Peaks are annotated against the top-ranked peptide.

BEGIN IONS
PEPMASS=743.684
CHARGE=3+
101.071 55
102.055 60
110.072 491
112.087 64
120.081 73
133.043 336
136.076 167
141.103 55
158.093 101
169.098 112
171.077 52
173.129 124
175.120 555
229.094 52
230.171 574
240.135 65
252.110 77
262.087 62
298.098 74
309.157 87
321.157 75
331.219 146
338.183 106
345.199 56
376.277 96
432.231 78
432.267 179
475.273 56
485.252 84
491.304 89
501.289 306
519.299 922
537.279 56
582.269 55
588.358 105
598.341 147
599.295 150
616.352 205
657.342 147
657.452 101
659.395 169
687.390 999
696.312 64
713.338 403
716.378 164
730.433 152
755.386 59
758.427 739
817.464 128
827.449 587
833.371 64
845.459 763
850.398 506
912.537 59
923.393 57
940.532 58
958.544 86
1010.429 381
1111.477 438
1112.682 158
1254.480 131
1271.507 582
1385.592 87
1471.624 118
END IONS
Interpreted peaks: H immonium at 110.07 | R-NH3 immonium at 112.09 | F immonium at 120.08 | C(cam) immonium at 133.04 | Y immonium at 136.08 | int. PA-CO at 141.10 | y1-NH3 at 158.09 | int. PA at 169.10 | y1 at 175.12 | int. NN at 229.09 | tag ion at 230.17 | int. PAA at 240.14 | int. HN at 252.11 | int. C[Carbamidomethyl]T at 262.09 | int. C[Carbamidomethyl]H at 298.10 | y2-NH3 at 321.16 | b1 at 331.22 | y2 at 338.18 | b2 at 432.27 | y3 at 485.25 | a3 at 491.30 | b3-H2O at 501.29 | b3 at 519.30 | y4-NH3 at 582.27 | a4 at 588.36 | b4-H2O at 598.34 | y4 at 599.30 | b4 at 616.35 | a5 at 659.40 | b5 at 687.39 | y5-NH3 at 696.31 | y5 at 713.34 | a6 at 730.43 | b6 at 758.43 | a7 at 817.46 | b7-H2O at 827.45 | y6-NH3 at 833.37 | b7 at 845.46 | y6 at 850.40 | b8-H2O at 940.53 | b8 at 958.54 | y7 at 1010.43 | y8 at 1111.48 | y9-NH3 at 1254.48 | y9 at 1271.51 | y11 at 1471.62
Interpretation: [TMT6plex]-TTSPAASIC[Carbamidomethyl]TC[Carbamidomethyl]HNNFYR
Chance of being right: 99%
Modified residues: a TMT 6/10/11-plex tag on the N-terminus, carbamidomethylation on C9 and carbamidomethylation on C11; Chemical formula: C91[13C]4H146N27[15N]O30S2; Bonds covered: 16 of 16; Protein match: Ephrin type-B receptor 3 (EPHB3, P54753); Precursor neutral mass: 2228.030 Da; Stretches of unproven order: none

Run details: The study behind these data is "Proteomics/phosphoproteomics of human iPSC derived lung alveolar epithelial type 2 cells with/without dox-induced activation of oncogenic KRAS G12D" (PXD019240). The biological source of the sample is Homo sapiens. Cleavage enzyme: trypsin. The instrument was Q Exactive HF-X. Note that fragments of known charge are reported as if singly charged.